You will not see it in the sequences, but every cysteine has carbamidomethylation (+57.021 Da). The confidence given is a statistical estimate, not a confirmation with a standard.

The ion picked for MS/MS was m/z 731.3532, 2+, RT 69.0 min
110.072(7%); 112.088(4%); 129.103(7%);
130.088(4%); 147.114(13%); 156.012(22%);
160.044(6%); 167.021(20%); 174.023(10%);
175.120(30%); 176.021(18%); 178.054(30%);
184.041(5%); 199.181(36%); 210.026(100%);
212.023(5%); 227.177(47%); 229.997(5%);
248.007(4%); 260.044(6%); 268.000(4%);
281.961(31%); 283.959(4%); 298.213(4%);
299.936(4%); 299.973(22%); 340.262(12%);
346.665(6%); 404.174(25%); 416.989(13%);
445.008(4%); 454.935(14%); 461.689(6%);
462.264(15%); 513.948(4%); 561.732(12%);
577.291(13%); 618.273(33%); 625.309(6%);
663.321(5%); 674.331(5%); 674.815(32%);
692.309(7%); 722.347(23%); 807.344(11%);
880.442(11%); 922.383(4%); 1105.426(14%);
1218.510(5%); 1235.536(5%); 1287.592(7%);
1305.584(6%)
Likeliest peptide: ILLAEDDDDMRR
Confidence: 99%
Modifications: none; Chemical formula: C59H100N18O23S; Calculated monoisotopic mass: 1460.6929 Da; Precursor error: -0.7 ppm; Share of listed intensity explained: 45%; Bond coverage: 8 of 11; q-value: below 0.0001
Peak identities: 112.088: imm(R-NH3); 175.120: y1; 199.181: a2; 227.177: b2; 298.213: LLA internal; 340.262: b3; 404.174: y6 2+; 461.689: y7 2+; 462.264: y3; 561.732: y9 2+; 577.291: y4; 618.273: y10 2+; 674.815: y11 2+; 722.347: parent-H2O 2+; 807.344: y6; 922.383: y7; 1105.426: y9-NH3; 1218.510: y10-NH3; 1235.536: y10; 1287.592: b11

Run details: Proteolytic enzyme: trypsin. Mass spectrometer: Q Exactive.